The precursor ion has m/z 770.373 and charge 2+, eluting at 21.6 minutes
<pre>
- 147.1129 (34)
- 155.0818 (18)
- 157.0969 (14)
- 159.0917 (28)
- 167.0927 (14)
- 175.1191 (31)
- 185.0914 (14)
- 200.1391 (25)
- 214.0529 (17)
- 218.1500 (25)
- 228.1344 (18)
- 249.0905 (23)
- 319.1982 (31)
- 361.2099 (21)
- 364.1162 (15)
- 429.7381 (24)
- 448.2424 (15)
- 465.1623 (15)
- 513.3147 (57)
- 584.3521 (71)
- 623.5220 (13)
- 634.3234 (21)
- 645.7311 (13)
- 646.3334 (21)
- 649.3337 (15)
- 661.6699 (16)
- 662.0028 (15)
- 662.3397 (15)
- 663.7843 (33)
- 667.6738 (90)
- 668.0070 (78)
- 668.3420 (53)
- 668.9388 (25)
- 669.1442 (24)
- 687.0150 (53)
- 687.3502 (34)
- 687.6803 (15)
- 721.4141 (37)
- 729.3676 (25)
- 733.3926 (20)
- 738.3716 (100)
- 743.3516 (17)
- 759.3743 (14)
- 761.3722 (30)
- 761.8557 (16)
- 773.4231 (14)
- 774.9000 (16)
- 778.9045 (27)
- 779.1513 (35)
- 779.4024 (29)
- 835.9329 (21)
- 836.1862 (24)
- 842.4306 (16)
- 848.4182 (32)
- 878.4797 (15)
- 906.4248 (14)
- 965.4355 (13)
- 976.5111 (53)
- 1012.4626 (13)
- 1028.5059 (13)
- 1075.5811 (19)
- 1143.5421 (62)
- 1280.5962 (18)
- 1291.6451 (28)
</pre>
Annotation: {"y1": 147.1129, "y2": 218.1500, "y3": 319.1982, "y4": 448.2424, "y5": 634.3234, "y6": 733.3926, "y7": 848.4182, "y8": 976.5111, "y9": 1075.5811, "y11": 1291.6451, "y11(2+)": 646.3334, "b2": 249.0905, "b3": 364.1162, "b4": 465.1623, "b8": 906.4248, "y2-H2O": 200.1391, "b2-CH4SO": 185.0914, "b8-CH4SO": 842.4306, "b9-CH4SO": 1028.5059, "precursor-CH4SO(2+)": 738.3716, "precursor-H2O(2+)": 761.3722, "precursor-NH3(2+)": 761.8557, "imm(W)": 159.0917}
Rank 1: TM[+15.9949]DTVKDVWETAK 0.99
Formula: C66H106N16O24S
Matched intensity: 35%
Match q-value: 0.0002
Neutral mass: 1538.731 Da
Residues whose order the peaks leave open: T1-M2

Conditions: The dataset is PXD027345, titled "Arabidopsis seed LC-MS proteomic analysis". The analysed material came from Arabidopsis thaliana. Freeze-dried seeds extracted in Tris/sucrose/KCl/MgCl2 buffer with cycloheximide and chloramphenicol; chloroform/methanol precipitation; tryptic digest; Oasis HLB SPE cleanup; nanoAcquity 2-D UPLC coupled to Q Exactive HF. Sample conditions: strain: Columbia-0; material: germinating seeds; genotype: wild type; extract: total protein, chloroform/methanol precipitation, tryptic digest. Proteolysis was carried out with trypsin. MS/MS on Q Exactive HF, fragmentation by HCD.